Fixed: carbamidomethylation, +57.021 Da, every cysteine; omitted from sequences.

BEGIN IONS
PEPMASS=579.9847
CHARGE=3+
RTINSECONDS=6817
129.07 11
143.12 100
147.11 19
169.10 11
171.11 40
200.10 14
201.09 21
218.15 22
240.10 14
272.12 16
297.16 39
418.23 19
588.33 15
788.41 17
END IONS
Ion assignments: a(2) 143.12, y(1) 147.11, internal-PA 169.10, b(2) 171.11, internal-AQ 200.10, internal-AE 201.09, y(2) 218.15, internal-AEA 272.12, internal-QPA 297.16, y(4) 418.23, y(6) 588.33, y(8) 788.41
Leading candidate: GIEQPAQLIAEAVAEAK
Est. probability: 90%
Mods: none
Precursor mass error: +0.8 ppm
Explained intensity: 93%
Cleavages seen: 6 of 16

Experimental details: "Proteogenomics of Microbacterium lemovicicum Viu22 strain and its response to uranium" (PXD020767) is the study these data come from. Organism(s): Microbacterium sp. LEw-1055. Experimental condition: strain: Viu22. Proteins were proteolysed with trypsin. Instrument of acquisition: Q Exactive HF.